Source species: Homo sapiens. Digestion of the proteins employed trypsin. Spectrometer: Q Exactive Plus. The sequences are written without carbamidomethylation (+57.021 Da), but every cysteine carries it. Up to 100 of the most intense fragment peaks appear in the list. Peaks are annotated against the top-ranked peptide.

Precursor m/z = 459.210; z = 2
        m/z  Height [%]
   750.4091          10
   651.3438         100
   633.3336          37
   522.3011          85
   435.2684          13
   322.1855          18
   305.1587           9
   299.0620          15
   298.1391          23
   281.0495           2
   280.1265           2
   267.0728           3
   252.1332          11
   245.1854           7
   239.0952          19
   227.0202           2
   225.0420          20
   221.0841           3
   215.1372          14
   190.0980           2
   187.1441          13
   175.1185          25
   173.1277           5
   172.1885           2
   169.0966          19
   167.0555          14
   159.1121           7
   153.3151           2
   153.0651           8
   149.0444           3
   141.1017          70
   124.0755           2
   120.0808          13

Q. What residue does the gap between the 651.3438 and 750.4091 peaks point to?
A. Delta = 99.0653; match: valine (V) (residue mass 99.0684).

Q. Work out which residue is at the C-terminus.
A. R = arginine.

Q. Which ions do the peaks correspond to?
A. y1 +R 175.1185, y2 +F 322.1855, y3 +L 435.2684, y4 +S 522.3011, y5 +E 651.3438, y6 +V 750.4091, b2 +S[+79.9663]V 267.0728, y2-NH3 305.1587, y5-H2O 633.3336, b2-H3PO4 169.0966, b3-H3PO4 298.1391, imm(F) 120.0808

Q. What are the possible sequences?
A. S[+79.9663]VESLFR (secure)

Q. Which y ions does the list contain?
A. y1, y2, y3, y4, y5 and y6.

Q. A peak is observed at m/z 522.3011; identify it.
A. m/z 522.3011 = y4; the last 4 residues (SLFR), charge 1+.

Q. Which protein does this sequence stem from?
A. Golgin subfamily A member 4 (GOLGA4, Q13439), residues 71 to 77.